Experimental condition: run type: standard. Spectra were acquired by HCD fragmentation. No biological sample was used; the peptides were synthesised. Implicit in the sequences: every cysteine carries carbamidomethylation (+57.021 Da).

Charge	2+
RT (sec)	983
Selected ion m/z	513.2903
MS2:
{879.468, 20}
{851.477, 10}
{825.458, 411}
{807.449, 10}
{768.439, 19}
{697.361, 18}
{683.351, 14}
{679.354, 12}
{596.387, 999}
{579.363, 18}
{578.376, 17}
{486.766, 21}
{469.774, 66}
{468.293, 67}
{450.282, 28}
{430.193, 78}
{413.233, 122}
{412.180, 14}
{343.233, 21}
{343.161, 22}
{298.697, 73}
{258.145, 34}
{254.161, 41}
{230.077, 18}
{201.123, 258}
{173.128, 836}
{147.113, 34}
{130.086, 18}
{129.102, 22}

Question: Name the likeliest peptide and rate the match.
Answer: SLGGDPRPVK
Assignment confidence: 0.99
Competing matches: none found

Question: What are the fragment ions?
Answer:
147.11: y1
343.23: y3
596.39: y5
298.70: y5^2
768.44: y7
825.46: y8
413.23: y8^2
469.77: y9^2
201.12: b2
258.15: b3
430.19: b5
683.35: b7
879.47: b9
129.10: y1-H2O
130.09: y1-NH3
579.36: y5-NH3
807.45: y8-H2O
412.18: b5-H2O
173.13: a2
851.48: a9
230.08: internal-GGD
254.16: internal-PR
343.16: internal-LGGD
450.28: internal-PRPV

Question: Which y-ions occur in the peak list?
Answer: y1, y3, y5, y7, y8 and y9.

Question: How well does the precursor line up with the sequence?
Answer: That is an error of -0.5 ppm, since the calculated m/z is 513.2905.

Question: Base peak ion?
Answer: The ion y5 gives the peak at m/z 596.387; it corresponds to the last 5 residues (PRPVK), charge 1+.

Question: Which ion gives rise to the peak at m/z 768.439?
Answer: Peak at m/z 768.439, assigned y7: the last 7 residues (GDPRPVK), charge 1+.